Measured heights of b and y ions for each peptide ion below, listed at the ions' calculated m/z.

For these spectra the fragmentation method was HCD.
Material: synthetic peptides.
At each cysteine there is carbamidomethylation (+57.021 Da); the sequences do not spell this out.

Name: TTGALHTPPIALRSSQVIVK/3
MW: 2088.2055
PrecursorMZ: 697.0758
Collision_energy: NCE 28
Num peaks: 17
147.113 372 y1
203.103 67 b2
246.181 273 y2
331.161 196 b4
444.245 49 b5
581.304 209 b6
682.352 353 b7
704.438 999 y13²⁺
754.962 725 y14²⁺
816.447 255 b16²⁺
823.491 606 y15²⁺
865.981 567 b17²⁺
880.033 177 y16²⁺
922.523 535 b18²⁺
944.062 73 y18²⁺
972.057 202 b19²⁺
1407.868 52 y13

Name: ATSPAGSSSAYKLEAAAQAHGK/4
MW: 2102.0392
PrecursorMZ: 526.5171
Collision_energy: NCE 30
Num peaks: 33
147.113 47 y1
173.092 50 b2
204.134 63 y2
260.124 204 b3
270.648 14 y5²⁺
306.167 43 y6²⁺
341.193 46 y3
341.685 37 y7²⁺
377.204 37 y8²⁺
412.230 95 y4
441.725 21 y9²⁺
482.256 47 y14³⁺
485.235 16 b6
498.267 76 y10²⁺
511.267 53 y15³⁺
540.289 134 y5
559.285 88 y17³⁺
562.315 78 y11²⁺
582.964 86 y18³⁺
611.326 153 y6
615.315 999 y19³⁺
643.846 75 y12²⁺
675.830 25 b14²⁺
679.365 72 y13²⁺
682.363 105 y7
722.881 74 y14²⁺
753.400 82 y8
766.397 100 y15²⁺
809.913 51 y16²⁺
838.424 245 y17²⁺
873.942 186 y18²⁺
882.443 84 y9
995.527 60 y10

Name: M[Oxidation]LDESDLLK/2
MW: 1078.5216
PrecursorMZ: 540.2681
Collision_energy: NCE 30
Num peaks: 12
147.113 232 y1
260.197 149 y2
261.127 201 b2
373.281 102 y3
376.154 93 b3
488.308 66 y4
505.196 26 b4
575.340 181 y5
704.383 217 y6
707.255 38 b6
819.409 999 y7
932.494 201 y8

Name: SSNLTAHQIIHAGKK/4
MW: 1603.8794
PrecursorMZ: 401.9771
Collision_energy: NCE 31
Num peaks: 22
147.113 463 y1
175.071 341 b2
270.666 190 y5²⁺
275.208 54 y2
327.208 37 y6²⁺
332.229 193 y3
344.542 184 y9³⁺
368.221 71 y10³⁺
401.903 200 y11³⁺
402.198 323 b4
403.266 583 y4
439.598 109 y12³⁺
447.780 43 y8²⁺
516.309 999 y9²⁺
540.325 573 y5
551.828 502 y10²⁺
602.352 733 y11²⁺
653.409 287 y6
658.893 165 y12²⁺
766.493 350 y7
894.552 331 y8
1031.611 53 y9

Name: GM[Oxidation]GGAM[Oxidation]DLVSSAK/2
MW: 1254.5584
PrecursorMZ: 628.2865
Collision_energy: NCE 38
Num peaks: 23
147.113 279 y1
205.064 417 b2
218.150 257 y2
262.086 111 b3
305.182 307 y3
319.107 26 b4
390.144 24 b5
392.214 999 y4
433.718 66 y8²⁺
469.237 51 y9²⁺
491.282 414 y5
497.747 5 y10²⁺
526.258 14 y11²⁺
537.180 8 b6
599.776 8 y12²⁺
604.366 221 y6
652.207 11 b7
719.393 287 y7
765.291 7 b8
866.429 105 y8
937.466 35 y9
994.487 35 y10
1051.509 130 y11

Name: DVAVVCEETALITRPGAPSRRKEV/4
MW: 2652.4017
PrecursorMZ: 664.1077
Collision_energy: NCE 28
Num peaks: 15
118.086 70 y1
215.103 312 b2
286.140 343 b3
385.208 167 b4
531.325 64 y4
548.815 52 y10²⁺
584.680 34 y16³⁺
627.694 59 y17³⁺
670.708 154 y18³⁺
724.051 734 y19³⁺
757.074 999 y20³⁺
790.097 301 y21³⁺
803.101 72 b22³⁺
813.776 415 y22³⁺
1085.573 40 y19²⁺